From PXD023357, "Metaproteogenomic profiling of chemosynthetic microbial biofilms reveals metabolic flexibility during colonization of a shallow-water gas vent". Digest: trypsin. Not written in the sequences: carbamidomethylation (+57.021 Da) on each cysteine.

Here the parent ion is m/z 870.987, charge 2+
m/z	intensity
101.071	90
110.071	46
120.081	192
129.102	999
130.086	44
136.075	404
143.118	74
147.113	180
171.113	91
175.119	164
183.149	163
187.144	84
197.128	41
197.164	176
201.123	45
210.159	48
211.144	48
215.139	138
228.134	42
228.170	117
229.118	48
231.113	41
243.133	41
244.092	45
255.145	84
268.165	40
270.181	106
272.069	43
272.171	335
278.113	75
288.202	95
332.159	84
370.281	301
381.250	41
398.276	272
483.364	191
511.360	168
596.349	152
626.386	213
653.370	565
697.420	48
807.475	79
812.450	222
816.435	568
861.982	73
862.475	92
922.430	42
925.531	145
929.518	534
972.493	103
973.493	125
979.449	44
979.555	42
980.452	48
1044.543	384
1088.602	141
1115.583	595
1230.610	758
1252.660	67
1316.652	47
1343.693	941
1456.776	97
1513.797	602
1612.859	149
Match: KVGILDADIYGPNIPR [0.55] or KVGLLDADIYGPNIPR [0.45]
I/L variants: identical fragment masses.
Measured neutral mass: 1739.959 Da
Labelled peaks (top candidate): 175.119 y1, 272.171 y2, 596.349 y5, 653.370 y6, 816.435 y7, 929.518 y8, 1044.543 y9, 1115.583 y10, 1230.610 y11, 1343.693 y12, 1456.776 y13, 1513.797 y14, 1612.859 y15, 228.170 b2, 398.276 b4, 511.360 b5, 626.386 b6, 697.420 b7, 812.450 b8, 925.531 b9, 1088.602 b10, 255.145 y2-NH3, 210.159 b2-H2O, 211.144 b2-NH3, 268.165 b3-NH3, 381.250 b4-NH3, 370.281 a4, 483.364 a5, 861.982 parent-H2O 2+, 862.475 parent-NH3 2+, 143.118 int. GI-CO, 171.113 int. GI, 201.123 int. LD-CO, 228.134 int. NI, 229.118 int. LD, 270.181 int. VGI, 136.075 imm Y